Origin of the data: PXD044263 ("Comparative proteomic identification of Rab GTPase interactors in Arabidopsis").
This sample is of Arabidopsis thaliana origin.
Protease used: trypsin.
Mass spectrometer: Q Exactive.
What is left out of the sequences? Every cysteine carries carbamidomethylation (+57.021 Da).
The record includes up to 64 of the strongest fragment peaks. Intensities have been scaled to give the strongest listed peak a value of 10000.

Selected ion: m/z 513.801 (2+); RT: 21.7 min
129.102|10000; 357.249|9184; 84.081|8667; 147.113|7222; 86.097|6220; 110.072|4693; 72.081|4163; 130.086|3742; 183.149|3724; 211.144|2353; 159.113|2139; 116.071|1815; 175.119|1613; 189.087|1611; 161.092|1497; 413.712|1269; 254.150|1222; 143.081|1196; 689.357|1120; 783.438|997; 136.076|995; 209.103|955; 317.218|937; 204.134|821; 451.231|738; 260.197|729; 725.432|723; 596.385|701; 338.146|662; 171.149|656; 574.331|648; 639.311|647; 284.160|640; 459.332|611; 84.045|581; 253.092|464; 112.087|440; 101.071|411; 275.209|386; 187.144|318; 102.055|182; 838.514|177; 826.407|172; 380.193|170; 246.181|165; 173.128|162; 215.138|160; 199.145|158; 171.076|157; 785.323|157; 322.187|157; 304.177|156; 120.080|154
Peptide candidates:
  STLEHALKK (confidence 0.99)
Modifications: none | Calculated monoisotopic mass: 1025.5869 Da | Explained intensity: 56% | Bonds covered: 7 of 8 | From protein: Outer envelope pore protein 16-1, chloroplastic (OEP161, Q9ZV24) | Location: 61-69 | Species: Arabidopsis thaliana
Fragment annotation:
129.102|10000 [y1-H2O]; 357.249|9184 [unassigned]; 84.081|8667 [imm. K-NH3]; 147.113|7222 [y1]; 86.097|6220 [imm. L/I]; 110.072|4693 [imm. H]; 72.081|4163 [unassigned]; 130.086|3742 [y1-NH3]; 183.149|3724 [unassigned]; 211.144|2353 [unassigned]; 159.113|2139 [unassigned]; 116.071|1815 [unassigned]; 175.119|1613 [unassigned]; 189.087|1611 [b2]; 161.092|1497 [a2]; 413.712|1269 [unassigned]; 254.150|1222 [unassigned]; 143.081|1196 [unassigned]; 689.357|1120 [unassigned]; 783.438|997 [unassigned]; 136.076|995 [unassigned]; 209.103|955 [unassigned]; 317.218|937 [unassigned]; 204.134|821 [unassigned]; 451.231|738 [int LEHA]; 260.197|729 [unassigned]; 725.432|723 [y6]; 596.385|701 [y5]; 338.146|662 [int EHA]; 171.149|656 [unassigned]; 574.331|648 [unassigned]; 639.311|647 [b6]; 284.160|640 [b3-H2O]; 459.332|611 [y4]; 84.045|581 [imm. E-H2O]; 253.092|464 [unassigned]; 112.087|440 [unassigned]; 101.071|411 [unassigned]; 275.209|386 [y2]; 187.144|318 [unassigned]; 102.055|182 [imm. E]; 838.514|177 [y7]; 826.407|172 [unassigned]; 380.193|170 [int LEH]; 246.181|165 [unassigned]; 173.128|162 [unassigned]; 215.138|160 [unassigned]; 199.145|158 [unassigned]; 171.076|157 [b2-H2O]; 785.323|157 [unassigned]; 322.187|157 [int HAL]; 304.177|156 [unassigned]; 120.080|154 [unassigned]